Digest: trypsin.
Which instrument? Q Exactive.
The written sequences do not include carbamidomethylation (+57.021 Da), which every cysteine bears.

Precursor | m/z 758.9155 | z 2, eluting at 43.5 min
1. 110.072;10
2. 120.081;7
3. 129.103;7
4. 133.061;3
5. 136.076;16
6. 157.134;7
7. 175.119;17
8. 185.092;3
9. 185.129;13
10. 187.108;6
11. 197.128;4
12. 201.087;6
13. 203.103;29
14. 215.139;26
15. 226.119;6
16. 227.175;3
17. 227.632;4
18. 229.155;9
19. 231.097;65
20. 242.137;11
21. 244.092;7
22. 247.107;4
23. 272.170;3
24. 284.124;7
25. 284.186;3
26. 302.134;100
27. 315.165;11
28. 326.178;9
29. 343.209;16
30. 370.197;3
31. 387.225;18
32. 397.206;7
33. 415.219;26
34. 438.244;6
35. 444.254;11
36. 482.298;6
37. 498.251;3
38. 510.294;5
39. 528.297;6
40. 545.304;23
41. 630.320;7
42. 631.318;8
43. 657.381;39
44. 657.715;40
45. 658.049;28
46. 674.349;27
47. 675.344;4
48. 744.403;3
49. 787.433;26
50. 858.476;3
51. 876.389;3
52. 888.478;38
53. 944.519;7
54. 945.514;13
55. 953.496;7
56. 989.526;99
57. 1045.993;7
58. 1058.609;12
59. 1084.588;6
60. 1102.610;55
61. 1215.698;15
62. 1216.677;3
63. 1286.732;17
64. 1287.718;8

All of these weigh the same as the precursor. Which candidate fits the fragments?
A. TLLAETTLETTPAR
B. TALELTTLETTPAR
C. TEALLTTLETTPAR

The peptide is TEALLTTLETTPAR (C). Matching the b and y ions to the spectrum gives 10 for A, 11 for B and 14 for C.

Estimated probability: 0.99
Explained peaks: int. AL-CO at 157.134 | y1+ at 175.119 | int. AL at 185.129 | int. LT-H2O at 197.128 | int. EA at 201.087 | a2+ at 203.103 | int. LT at 215.139 | int. LL at 227.175 | b2+ at 231.097 | b3-H2O+ at 284.124 | b3+ at 302.134 | y3+ at 343.209 | a4+ at 387.225 | b4-H2O+ at 397.206 | b4+ at 415.219 | y4+ at 444.254 | b5-H2O+ at 510.294 | y5+ at 545.304 | y6+ at 674.349 | y7+ at 787.433 | y8+ at 888.478 | y9+ at 989.526 | y10+ at 1102.610 | y11+ at 1215.698 | y12+ at 1286.732